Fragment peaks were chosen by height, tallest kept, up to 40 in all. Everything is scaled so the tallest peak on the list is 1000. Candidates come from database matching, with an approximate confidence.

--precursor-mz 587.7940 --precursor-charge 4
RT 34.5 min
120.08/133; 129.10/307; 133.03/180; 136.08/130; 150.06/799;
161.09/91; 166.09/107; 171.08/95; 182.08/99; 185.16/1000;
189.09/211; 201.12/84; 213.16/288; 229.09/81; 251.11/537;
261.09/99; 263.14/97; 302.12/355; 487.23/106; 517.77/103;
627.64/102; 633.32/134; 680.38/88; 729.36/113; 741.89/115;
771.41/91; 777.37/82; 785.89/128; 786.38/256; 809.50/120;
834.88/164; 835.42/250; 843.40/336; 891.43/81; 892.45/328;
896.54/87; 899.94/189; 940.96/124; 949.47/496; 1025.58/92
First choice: VIDGGKIKETHFDTQNNISTM 90%
Modified residues: none; Elemental formula: C100H162N28O35S; Calculated mass: 2347.1478 Da; Precursor error: -0.4 ppm; Protein's organism: Homo sapiens; Observed mass: 2347.147 Da; Order not fixed by the main ion series: V1-I2, D3-T14, I18-S19
Fragment matches:
- 120.08: imm. F
- 150.06: y1+
- 161.09: ST-CO internal
- 171.08: ST-H2O internal
- 185.16: a2+
- 189.09: ST internal
- 201.12: IS internal
- 213.16: b2+
- 229.09: NN internal
- 251.11: y2+
- 633.32: b17+++
- 771.41: b14++
- 835.42: b15++
- 892.45: b16++
- 940.96: b17-NH3++
- 949.47: b17++

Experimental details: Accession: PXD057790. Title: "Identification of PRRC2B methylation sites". Sample organism: Homo sapiens. Sample details: strain: HEK 293T; extract: chymotrypsin digest. Proteolytic enzyme: chymotrypsin. The fragmentation method was HCD, and the measurements were made on Q Exactive.